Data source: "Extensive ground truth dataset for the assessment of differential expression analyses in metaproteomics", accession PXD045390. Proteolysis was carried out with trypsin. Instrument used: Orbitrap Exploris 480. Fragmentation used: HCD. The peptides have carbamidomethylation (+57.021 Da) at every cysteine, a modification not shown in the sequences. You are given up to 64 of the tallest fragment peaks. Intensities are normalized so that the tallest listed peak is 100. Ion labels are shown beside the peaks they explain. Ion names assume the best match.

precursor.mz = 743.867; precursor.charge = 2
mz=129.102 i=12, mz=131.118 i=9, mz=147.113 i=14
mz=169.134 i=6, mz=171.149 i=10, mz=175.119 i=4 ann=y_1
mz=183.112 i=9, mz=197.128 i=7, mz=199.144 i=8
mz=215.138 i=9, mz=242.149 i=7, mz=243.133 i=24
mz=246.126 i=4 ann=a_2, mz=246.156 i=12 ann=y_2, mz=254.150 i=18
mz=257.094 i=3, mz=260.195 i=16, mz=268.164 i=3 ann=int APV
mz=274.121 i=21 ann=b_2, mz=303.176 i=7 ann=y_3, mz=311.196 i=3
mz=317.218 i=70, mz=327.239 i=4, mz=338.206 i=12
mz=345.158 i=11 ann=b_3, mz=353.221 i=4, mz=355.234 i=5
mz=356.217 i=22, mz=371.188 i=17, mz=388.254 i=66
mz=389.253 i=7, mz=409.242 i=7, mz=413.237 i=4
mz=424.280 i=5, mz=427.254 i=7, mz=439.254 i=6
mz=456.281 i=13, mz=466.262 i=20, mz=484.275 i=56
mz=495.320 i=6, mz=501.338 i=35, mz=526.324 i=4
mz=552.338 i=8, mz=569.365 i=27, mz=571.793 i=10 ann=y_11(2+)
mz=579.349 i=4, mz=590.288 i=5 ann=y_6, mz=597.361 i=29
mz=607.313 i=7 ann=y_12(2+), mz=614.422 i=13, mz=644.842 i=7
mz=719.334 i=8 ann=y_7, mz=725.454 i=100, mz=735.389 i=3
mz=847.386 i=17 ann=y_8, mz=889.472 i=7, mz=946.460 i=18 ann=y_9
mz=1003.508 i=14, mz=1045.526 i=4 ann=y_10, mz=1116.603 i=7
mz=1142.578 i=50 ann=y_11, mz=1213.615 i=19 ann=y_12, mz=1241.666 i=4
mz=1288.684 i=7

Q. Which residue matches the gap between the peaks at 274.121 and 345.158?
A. The spacing comes out at 71.037. That corresponds to alanine (A), residue mass 71.037.

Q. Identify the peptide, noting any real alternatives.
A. LCAPVVQEATDGAR
Reliability: 99%
Other possibilities: none